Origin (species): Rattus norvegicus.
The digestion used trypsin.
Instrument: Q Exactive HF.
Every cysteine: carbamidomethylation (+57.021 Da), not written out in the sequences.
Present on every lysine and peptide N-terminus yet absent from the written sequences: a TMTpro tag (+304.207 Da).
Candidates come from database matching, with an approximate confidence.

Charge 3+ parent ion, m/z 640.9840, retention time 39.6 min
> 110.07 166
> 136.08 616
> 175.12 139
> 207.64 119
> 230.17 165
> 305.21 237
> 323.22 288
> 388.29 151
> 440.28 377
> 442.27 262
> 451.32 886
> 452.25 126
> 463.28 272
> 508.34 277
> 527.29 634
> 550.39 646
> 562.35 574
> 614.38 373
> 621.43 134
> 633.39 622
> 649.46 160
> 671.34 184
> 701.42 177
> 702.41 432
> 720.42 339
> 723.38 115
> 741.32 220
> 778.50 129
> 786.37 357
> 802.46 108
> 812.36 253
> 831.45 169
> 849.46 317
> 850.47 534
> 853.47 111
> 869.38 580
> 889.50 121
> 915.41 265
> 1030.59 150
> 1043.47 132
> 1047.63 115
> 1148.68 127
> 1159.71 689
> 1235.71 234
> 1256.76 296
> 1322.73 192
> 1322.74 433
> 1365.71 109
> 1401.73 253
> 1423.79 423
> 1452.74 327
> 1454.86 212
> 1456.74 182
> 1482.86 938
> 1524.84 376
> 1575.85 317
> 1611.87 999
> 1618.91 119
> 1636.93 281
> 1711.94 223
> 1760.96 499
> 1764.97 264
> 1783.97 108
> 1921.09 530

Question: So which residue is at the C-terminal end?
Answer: The residue is lysine (K).

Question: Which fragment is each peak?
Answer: {"451.32": "y1 +K", "614.38": "y2 +Y", "701.42": "y3 +S", "802.46": "y4 +T", "889.50": "y5 +S", "452.25": "b1 +M[+15.9949]", "741.32": "b3 +CE", "812.36": "b4 +A", "869.38": "b5 +G", "136.08": "imm. Y", "305.21": "intact tag"}

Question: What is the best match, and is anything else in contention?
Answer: M[+15.9949]CEAGYSTSYK (firm)
Probable second peptide in the scan: ASVASEVSTTSSTSKPPTGR [z=4] - y1 175.12, b2 463.28, y5 527.29, b3 562.35, b4 633.39, b5 720.42, b6 849.46